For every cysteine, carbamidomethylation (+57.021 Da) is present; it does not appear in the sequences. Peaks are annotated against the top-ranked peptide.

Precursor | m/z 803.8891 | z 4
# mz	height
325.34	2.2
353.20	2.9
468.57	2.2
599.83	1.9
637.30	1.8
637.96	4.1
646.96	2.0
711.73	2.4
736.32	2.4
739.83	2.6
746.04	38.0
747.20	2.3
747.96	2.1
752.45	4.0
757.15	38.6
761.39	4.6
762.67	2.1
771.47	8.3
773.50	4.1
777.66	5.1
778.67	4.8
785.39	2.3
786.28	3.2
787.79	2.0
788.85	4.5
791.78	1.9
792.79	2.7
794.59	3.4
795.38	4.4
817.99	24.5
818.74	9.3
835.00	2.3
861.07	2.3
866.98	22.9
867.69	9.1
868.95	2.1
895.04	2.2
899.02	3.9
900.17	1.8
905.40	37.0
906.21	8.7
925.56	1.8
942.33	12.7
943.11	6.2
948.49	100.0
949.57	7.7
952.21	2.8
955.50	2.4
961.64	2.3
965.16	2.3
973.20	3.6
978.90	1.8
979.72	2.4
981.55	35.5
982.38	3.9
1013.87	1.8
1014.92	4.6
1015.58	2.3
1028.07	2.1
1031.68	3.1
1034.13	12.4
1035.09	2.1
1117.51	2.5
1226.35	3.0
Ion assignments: b4-H2O = 353.20, y5 = 637.30, y21(3+) = 817.99, y14(2+) = 835.00, y22(3+) = 866.98, y15(2+) = 899.02, y23(3+) = 905.40, y24-H2O(3+) = 942.33, y24(3+) = 948.49, y25(3+) = 981.55, y27(3+) = 1034.13, y21(2+) = 1226.35
Rank 1: LGTVEDFPLTDDLKDFNPVQEDSYGNKR
Match confidence: 0.99
Next best: -
PTMs: none
Cleavages seen: 9 of 27
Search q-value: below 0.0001
Precursor neutral mass: 3211.527 Da

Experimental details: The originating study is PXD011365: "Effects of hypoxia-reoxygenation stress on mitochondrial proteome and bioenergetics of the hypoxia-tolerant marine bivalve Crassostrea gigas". The analysed material came from Magallana gigas. Sample details: material: gill mitochondria; extract: phosphoprotein-enriched mitochondrial proteins. The digesting enzyme was trypsin. Fragments were measured at unit resolution, so match them within 0.5 m/z.